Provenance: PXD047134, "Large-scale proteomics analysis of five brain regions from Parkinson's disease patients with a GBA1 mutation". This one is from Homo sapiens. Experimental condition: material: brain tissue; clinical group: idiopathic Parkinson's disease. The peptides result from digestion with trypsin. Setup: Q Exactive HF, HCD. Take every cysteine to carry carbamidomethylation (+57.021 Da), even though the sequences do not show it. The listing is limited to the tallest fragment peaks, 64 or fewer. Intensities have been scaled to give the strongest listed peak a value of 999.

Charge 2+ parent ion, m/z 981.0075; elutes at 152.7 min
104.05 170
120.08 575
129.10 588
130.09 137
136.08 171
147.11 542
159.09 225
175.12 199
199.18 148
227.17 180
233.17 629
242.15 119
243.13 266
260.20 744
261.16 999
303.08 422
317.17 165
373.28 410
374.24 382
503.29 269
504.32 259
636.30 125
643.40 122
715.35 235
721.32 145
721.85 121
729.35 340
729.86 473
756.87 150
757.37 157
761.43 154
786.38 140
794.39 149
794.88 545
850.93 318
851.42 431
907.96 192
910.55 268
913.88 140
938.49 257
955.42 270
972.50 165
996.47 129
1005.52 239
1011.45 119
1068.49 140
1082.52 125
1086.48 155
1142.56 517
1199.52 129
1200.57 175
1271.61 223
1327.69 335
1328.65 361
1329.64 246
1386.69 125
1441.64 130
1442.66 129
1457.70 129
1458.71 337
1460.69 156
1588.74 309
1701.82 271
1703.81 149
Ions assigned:
y1 +K	147.11
y2 +L	260.20
y3 +I	373.28
y4 +M	504.32
y6 +AW	761.43
y8 +DE	1005.52
y9 +H	1142.56
y11 +GK	1327.69
y12 +M	1458.71
y12(2+)	729.86
y13(2+) +E	794.39
y14(2+) +L	850.93
b2 +FL	261.16
b3 +L	374.24
b4 +E	503.29
b10	1200.57
b11 +A	1271.61
b11(2+)	636.30
b12 +W	1457.70
b12(2+)	729.35
b13 +M	1588.74
b13(2+)	794.88
b14 +I	1701.82
b14(2+)	851.42
b15(2+) +L	907.96
y1-18	129.10
y1-17	130.09
b8-18	938.49
a2	233.17
parent-17(2+)	972.50
internal-LL-28	199.18
internal-LL	227.17
internal-LE	243.13
internal-MGK	317.17
imm M	104.05
imm F	120.08
imm W	159.09
Best hit: FLLEMGKHDEAWMILK
Chance of being right: 99%
Mods: none; Formula: C91H141N21O23S2; Calculated mass: 1959.9951 Da; Mass error: +2.7 ppm; Matched intensity: 72%; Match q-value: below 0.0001; Species: Homo sapiens